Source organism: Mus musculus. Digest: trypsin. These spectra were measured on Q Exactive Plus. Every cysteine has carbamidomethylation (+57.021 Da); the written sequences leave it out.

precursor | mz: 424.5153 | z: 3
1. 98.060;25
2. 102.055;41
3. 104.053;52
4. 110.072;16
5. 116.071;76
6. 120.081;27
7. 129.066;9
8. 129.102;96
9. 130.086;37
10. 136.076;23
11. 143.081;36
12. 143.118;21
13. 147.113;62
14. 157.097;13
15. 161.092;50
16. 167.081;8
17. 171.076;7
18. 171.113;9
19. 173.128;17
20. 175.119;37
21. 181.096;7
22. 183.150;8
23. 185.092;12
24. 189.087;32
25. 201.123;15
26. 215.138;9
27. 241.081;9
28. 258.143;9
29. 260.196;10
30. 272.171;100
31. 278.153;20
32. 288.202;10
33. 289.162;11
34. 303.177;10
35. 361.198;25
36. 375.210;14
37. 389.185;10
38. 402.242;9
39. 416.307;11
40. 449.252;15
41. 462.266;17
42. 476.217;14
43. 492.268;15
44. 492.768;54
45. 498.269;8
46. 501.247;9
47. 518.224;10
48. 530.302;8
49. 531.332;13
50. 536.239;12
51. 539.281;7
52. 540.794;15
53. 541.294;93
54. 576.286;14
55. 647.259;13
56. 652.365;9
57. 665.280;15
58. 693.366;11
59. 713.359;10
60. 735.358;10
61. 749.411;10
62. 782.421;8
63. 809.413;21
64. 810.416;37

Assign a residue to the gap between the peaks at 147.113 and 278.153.
Taking the difference yields 131.040, in agreement with methionine (M), residue mass 131.040.

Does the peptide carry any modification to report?
No, nothing to report.

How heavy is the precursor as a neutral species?
1270.524 Da [(m/z − 1.00728) × 3].

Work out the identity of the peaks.
ion	m/z
imm E	102.055
imm M	104.053
y1-18	129.102
y1-17	130.086
y1	147.113
y2	278.153
y3-18	389.185
b4	476.217
y4-18	518.224
y4	536.239
y5	665.280

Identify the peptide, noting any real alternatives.
KMSEMEEEMK
Posterior probability: 0.99